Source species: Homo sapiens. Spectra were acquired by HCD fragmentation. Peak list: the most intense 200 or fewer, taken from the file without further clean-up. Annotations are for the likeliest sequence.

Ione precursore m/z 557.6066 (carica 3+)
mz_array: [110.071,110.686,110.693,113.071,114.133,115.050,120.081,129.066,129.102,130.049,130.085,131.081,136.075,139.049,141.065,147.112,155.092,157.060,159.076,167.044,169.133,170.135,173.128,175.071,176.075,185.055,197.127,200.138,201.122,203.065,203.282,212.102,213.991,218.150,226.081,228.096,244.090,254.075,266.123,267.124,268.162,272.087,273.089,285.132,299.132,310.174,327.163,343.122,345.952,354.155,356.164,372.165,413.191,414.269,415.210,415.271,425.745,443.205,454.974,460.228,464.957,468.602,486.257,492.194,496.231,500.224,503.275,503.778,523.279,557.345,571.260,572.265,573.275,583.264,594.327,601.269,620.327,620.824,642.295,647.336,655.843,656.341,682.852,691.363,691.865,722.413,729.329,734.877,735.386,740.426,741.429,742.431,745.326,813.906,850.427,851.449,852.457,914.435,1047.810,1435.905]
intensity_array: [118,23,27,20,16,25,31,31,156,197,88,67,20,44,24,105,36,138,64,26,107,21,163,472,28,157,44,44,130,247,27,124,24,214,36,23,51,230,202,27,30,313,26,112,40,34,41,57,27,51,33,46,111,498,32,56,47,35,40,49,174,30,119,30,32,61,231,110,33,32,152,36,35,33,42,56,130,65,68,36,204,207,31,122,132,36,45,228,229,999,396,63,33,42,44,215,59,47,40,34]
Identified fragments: 110.071 is Imm-H, 120.081 is Imm-F, 129.102 is y1-H2O, 130.085 is y1-NH3, 131.081 is internal SA-CO, 141.065 is internal SA-H2O, 147.112 is y1, 159.076 is internal SA, 169.133 is internal PV-CO, 170.135 is internal PV-CO isotope, 175.071 is a2, 176.075 is a2 isotope, 185.055 is b2-H2O, 197.127 is internal PV, 200.138 is y2-H2O, 201.122 is y2-NH3, 203.065 is b2, 218.150 is y2, 266.123 is internal HQ, 267.124 is internal HQ isotope, 268.162 is internal PVA, 272.087 is b3-H2O, 273.089 is b3-H2O isotope, 285.132 is internal FH, 327.163 is internal QPT, 343.122 is b4-H2O, 354.155 is internal SFH-H2O, 372.165 is internal SFH, 413.191 is internal FHQ, 414.269 is y4, 415.271 is y4 isotope, 425.745 is y8-H2O++, 443.205 is internal ASFH, 500.224 is internal SFHQ, 503.275 is y9++, 503.778 is y9++ isotope, 620.327 is y11++, 620.824 is y11++ isotope, 647.336 is y12-NH3++, 655.843 is y12++, 656.341 is y12++ isotope, 682.852 is y13-NH3++, 691.363 is y13++, 691.865 is y13++ isotope, 722.413 is y7-H2O, 734.877 is y14++, 740.426 is y7, 741.429 is y7 isotope, 742.431 is y7 2nd isotope
Candidate peptides:
#1 N[Deamidated]SSAASFHQPTQPVAK (confidence 99%)
Modifications: deamidation on N1
Elemental formula: C72H111N21O25
Calculated monoisotopic mass: 1669.8060 Da
Error: -4.8 ppm
Cleavages seen: 9 of 15
Protein: Ubiquitin-conjugating enzyme E2 J1 (UBE2J1, Q9Y385)
Position in protein: 231-246
Precursor neutral mass: 1669.798 Da
Order not shown by the fragments: N1-S2, S6-F7, H8-Q9, P10-Q12, P13-V14